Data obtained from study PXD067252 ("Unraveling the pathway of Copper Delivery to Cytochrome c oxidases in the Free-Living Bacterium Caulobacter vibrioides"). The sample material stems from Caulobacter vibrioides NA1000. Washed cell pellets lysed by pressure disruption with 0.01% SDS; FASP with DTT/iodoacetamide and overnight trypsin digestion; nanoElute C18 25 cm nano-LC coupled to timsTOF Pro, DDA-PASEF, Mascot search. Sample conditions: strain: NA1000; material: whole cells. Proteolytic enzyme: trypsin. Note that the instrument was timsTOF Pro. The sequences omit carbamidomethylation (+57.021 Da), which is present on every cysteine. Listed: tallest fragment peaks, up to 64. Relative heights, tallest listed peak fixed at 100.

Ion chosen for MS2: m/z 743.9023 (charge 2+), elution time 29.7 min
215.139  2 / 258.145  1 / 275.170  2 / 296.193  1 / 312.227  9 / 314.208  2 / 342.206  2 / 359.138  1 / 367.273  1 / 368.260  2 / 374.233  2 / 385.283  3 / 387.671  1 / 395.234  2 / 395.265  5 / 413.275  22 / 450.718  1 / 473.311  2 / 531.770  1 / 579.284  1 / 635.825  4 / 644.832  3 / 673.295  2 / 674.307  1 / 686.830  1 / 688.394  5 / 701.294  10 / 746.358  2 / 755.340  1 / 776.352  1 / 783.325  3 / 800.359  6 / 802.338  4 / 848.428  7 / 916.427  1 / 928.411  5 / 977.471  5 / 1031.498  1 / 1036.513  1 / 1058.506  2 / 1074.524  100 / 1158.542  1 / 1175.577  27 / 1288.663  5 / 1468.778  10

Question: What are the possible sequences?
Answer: VVLTPECTNVVQK
ID confidence: 0.99

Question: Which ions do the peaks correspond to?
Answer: 215.139 internal-LT, 258.145 y2-NH3+, 275.170 y2+, 312.227 b3+, 314.208 internal-VLT, 374.233 y3+, 385.283 a4+, 395.265 b4-H2O+, 413.275 b4+, 473.311 y4+, 579.284 y10-H2O++, 635.825 y11-H2O++, 644.832 y11++, 688.394 y6+, 701.294 internal-PECTNV, 848.428 y7+, 977.471 y8+, 1074.524 y9+, 1158.542 y10-NH3+, 1175.577 y10+, 1288.663 y11+

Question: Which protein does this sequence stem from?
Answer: Carbon-nitrogen hydrolase family protein (CCNA_00871, A0A0H3C805), residues 41 to 53.